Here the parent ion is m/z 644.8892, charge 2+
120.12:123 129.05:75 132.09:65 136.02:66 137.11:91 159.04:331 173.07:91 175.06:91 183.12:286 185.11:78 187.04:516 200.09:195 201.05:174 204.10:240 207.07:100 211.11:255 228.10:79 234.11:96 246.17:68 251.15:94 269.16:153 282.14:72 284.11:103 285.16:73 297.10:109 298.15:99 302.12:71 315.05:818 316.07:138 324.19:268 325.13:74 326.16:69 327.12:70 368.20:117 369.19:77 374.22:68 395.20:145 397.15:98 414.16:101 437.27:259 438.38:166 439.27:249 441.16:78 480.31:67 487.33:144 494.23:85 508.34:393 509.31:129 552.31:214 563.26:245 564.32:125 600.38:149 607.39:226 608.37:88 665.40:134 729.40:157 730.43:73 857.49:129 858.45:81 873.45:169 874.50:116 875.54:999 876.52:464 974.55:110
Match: DAQVPIILAVNK[+8.0142]
Probability: 99%
Modified residues: a heavy SILAC label on K12
Formula: C52[13C]6H101N13[15N]2O17
Precursor error: -0.3 ppm
Matched intensity: 43%
Species: Homo sapiens
Annotation:
y1-H2O	137.11
a2	159.04
b2	187.04
y2-H2O	251.15
y2	269.16
b3-H2O	297.10
b3	315.05
y3	368.20
b4-NH3	397.15
b4	414.16
y4	439.27
b5-NH3	494.23
y5	552.31
y6	665.40
y8	875.54
y8 isotope	876.52
y9	974.55

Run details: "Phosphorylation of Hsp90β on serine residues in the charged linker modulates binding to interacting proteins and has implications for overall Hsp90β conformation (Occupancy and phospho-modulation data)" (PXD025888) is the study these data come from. Taxonomy: Homo sapiens. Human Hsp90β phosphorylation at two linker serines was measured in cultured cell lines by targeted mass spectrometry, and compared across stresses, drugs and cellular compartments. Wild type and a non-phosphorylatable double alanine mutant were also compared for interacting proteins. Data were collected on Orbitrap Fusion. The fragment scans are low resolution (about ±0.5 m/z).